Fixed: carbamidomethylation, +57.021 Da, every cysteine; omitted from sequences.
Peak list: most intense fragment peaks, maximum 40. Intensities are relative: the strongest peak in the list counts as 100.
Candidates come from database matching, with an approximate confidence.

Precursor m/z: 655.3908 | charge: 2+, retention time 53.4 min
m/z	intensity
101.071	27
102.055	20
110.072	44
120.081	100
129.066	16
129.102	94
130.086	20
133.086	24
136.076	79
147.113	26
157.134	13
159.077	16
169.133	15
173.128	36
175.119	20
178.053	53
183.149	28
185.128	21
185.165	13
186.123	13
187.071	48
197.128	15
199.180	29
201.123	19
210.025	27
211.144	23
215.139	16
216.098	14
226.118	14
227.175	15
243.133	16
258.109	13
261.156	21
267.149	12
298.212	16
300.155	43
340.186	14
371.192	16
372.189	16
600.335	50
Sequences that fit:
#1 GEIIALIPLENK [highly likely, 90%]
Error: +1.3 ppm | Matched intensity: 34% | Cleavages seen: 5 of 11 | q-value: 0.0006 | Order not fixed by the main ion series: G1-E2, I4-I7, P8-E10
Identified fragments:
immonium E	102.055
y_1-H2O	129.102
y_1-NH3	130.086
y_1	147.113
a_2	159.077
b_2	187.071
y_2	261.156
internal IIA	298.212
b_3	300.155
internal PLE	340.186
y_3-H2O	372.189
y_5	600.335

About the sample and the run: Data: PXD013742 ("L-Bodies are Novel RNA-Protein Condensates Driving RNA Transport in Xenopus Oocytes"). The specimen is from Xenopus laevis. The study isolates L-bodies, RNA-protein condensates involved in RNA localization in Xenopus oocytes, and characterizes their proteome. Cross-linked stage II oocyte lysate was separated by size-exclusion chromatography, and void-volume fraction pools were immunoprecipitated with antibodies against an hnRNP protein or Staufen, or with control IgG, for LC-MS/MS. Sample conditions: material: oocyte lysate, cross-linked, size-exclusion void-volume fractions; time: stage II oocyte. Enzyme: trypsin. Spectra were acquired on Q Exactive.